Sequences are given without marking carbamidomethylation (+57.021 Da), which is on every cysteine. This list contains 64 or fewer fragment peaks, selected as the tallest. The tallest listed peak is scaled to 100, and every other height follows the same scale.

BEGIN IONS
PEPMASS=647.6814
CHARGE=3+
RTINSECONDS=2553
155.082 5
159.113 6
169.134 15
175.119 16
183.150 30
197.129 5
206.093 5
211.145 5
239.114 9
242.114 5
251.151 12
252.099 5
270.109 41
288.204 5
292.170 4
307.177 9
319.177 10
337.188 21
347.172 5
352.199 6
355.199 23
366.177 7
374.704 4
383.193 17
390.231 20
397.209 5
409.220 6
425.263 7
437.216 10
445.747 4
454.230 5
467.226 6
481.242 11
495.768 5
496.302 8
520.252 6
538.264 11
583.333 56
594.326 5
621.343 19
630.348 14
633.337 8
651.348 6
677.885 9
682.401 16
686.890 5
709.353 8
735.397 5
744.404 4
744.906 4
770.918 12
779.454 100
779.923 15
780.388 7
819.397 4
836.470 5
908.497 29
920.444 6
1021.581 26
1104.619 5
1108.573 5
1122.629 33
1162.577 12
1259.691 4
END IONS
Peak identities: 155.082: GP internal | 169.134: PV-CO internal | 175.119: y1 | 183.150: PI-CO internal | 197.129: PV internal | 211.145: PI internal | 239.114: HT internal | 242.114: a3 | 251.151: IH internal | 252.099: b3-H2O | 270.109: b3 | 288.204: y2 | 292.170: y5^2 | 352.199: IHT internal | 355.199: a4 | 366.177: DIH internal | 383.193: b4 | 390.231: y7^2 | 397.209: PIAD internal | 409.220: SAHI internal | 425.263: y3 | 437.216: ADIH internal | 445.747: y8-H2O^2 | 454.230: b5 | 467.226: DIHT internal | 481.242: HTLE internal | 496.302: y4 | 583.333: y5 | 621.343: y11-H2O^2 | 630.348: y11^2 | 677.885: y12-H2O^2 | 682.401: y6 | 686.890: y12^2 | 735.397: y13-H2O^2 | 744.404: y13^2 | 744.906: y13^2 M+1 | 770.918: y14-H2O^2 | 779.454: y7 | 779.923: y14^2 | 819.397: b8 | 836.470: y15^2 | 908.497: y8 | 920.444: b9 | 1021.581: y9 | 1104.619: y10-H2O | 1122.629: y10 | 1162.577: b11 | 1259.691: y11
Likeliest peptide: (+27.99)-SGPIADIHTLEPVSAHIR, very likely, 85%; else something else, long shot, 15%
Calculated monoisotopic mass: 1940.0116 Da | Precursor error: +5.6 ppm | Backbone bonds with an ion: 15 of 17 | Organism: Candidatus Nitrospira | Precursor neutral mass: 1940.022 Da | Order taken from the database: S1-P3

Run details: Species of origin: Candidatus Nitrospira inopinata. Proteins were proteolysed with trypsin. The instrument in this experiment was Q Exactive HF; ions were fragmented by HCD.